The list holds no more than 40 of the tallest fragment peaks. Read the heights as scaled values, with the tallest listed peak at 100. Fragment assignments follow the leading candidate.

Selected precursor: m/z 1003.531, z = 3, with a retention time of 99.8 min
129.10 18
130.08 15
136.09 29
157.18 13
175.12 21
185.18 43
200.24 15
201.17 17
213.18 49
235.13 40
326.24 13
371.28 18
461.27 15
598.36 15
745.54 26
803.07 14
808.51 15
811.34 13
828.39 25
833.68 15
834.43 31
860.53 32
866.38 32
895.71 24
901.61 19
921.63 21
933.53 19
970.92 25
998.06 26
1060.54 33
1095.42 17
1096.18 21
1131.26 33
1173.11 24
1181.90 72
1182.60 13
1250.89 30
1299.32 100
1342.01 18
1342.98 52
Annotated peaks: {"175.12": "y1", "461.27": "y4", "808.51": "y7", "921.63": "y8", "745.54": "y13(2+)", "803.07": "y14(2+)", "1060.54": "y19(2+)", "1095.42": "y20(2+)", "1131.26": "y21(2+)", "1181.90": "y22(2+)", "866.38": "y24(3+)", "1342.01": "y25(2+)", "970.92": "y27(3+)", "213.18": "b2", "326.24": "b3", "157.18": "y1-H2O", "185.18": "a2"}
Possible identities:
* VLISPHTAALNSAEDRLIADLFAENATR (good)
Calculated monoisotopic mass: 3007.5727 Da
Share of listed intensity explained: 43%
Bonds covered: 14 of 27
Source protein: D-isomer specific 2-hydroxyacid dehydrogenase, NAD-binding (MSMEG_3422, A0QXT8)
Protein positions: 299-326
Organism: Mycolicibacterium smegmatis
Stretches of unproven order: P5-H6, L10-E14, R16-D20, F22-E24, N25-T27

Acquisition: Sample source (organism): Mycolicibacterium smegmatis. Sample conditions: material: whole cells; medium: Middlebrook 7H9; time: mid-exponential phase (OD600 0.8); genotype: wild type. enzyme=trypsin. The measurements were made on Orbitrap Fusion. Fragment m/z values are accurate only to about 0.5.